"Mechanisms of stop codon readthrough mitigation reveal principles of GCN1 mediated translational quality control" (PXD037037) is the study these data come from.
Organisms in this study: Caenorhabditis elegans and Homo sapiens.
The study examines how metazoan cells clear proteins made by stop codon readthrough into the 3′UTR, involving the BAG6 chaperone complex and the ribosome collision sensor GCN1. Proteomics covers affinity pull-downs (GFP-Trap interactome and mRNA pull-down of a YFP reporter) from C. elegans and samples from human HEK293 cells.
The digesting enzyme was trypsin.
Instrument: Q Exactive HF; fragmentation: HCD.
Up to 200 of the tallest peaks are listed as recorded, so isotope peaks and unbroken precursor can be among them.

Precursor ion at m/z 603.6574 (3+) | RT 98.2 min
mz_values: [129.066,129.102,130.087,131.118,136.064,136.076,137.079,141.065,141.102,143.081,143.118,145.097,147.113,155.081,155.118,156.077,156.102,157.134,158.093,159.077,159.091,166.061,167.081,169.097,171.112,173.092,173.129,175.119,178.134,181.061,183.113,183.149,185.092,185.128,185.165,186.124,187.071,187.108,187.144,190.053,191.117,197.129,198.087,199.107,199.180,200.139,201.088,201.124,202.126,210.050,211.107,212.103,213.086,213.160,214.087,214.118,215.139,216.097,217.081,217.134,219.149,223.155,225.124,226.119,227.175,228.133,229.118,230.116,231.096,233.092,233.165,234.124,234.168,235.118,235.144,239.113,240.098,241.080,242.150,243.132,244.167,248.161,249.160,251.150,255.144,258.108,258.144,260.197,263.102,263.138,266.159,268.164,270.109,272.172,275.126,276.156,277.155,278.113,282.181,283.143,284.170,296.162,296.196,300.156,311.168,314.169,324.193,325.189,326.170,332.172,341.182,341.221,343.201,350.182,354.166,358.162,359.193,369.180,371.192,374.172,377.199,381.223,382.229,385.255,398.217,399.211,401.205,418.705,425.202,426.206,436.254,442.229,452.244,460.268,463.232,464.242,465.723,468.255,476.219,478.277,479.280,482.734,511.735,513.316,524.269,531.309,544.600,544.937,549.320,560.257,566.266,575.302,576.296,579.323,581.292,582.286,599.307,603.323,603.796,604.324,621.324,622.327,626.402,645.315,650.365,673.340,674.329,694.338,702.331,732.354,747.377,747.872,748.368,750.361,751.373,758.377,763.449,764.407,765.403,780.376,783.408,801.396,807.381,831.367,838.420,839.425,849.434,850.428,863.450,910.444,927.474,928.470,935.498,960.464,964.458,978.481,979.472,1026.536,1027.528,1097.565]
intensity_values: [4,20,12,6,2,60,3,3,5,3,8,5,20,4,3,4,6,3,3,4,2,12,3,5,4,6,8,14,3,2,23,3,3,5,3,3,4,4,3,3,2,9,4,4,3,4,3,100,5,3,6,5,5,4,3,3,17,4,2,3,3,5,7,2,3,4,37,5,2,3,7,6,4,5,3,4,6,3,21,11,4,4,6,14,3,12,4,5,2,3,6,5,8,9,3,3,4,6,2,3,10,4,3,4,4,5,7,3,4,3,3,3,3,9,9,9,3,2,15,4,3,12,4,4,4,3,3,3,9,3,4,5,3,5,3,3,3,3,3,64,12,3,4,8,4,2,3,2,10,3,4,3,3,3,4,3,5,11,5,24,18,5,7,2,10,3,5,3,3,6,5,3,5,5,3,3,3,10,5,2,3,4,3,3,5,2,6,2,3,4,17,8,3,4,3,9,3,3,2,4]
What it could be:
* EVLQEIAVYNTAPPHK [very strong, 99%]
Calculated mass: 1807.9468 Da
Explained intensity: 52%
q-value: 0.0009
Source protein: General transcription factor IIF subunit 2 (gtf-2f2, Q8MYM8)
Protein positions: 229-244
Measured neutral mass: 1807.950 Da
Annotated peaks: 201.124 a2 | 478.277 y4 | 136.076 Y immonium | 229.118 b2 | 242.150 LQ internal | 147.113 y1 | 129.102 y1-H2O | 215.139 EI-CO internal | 927.474 y8 | 371.192 LQE internal | 130.087 y1-NH3 | 258.108 QE internal | 381.223 y3 | 479.280 y4 13C | 243.132 EI internal | 284.170 y2 | 549.320 y5 | 650.365 y6 | 764.407 y7 | 928.470 y8 13C | 143.118 AV-CO internal | 324.193 b3-H2O | 225.124 EI-H2O internal | 211.107 b2-H2O | 278.113 YN internal | 266.159 y2-H2O | 173.092 TA internal | 240.098 QE-H2O internal | 141.102 AP-CO internal | 202.126 a2 13C | 169.097 AP internal | 460.268 y4-H2O | 442.229 QEIA internal | 747.377 y7-NH3 | 235.118 PH internal | 599.307 b5 | 145.097 TA-CO internal | 314.169 EIA internal | 185.128 IA internal | 230.116 QE-CO internal | 765.403 y7 13C | 1097.565 y10 | 581.292 b5-H2O | 155.081 TA-H2O internal | 171.112 AV internal | 213.160 VL internal | 382.229 y3 13C | 216.097 NT internal | 910.444 y8-NH3 | 198.087 NT-H2O internal | 296.162 EIA-H2O internal | 332.172 PPH internal | 185.165 VL-CO internal | 157.134 IA-CO internal | 235.144 VY-CO internal | 341.221 VLQ internal | 1026.536 y9 | 263.138 VY internal | 137.079 Y immonium 13C | 464.242 y8++ | 452.244 b4-H2O | 582.286 b5-NH3 | 191.117 y3++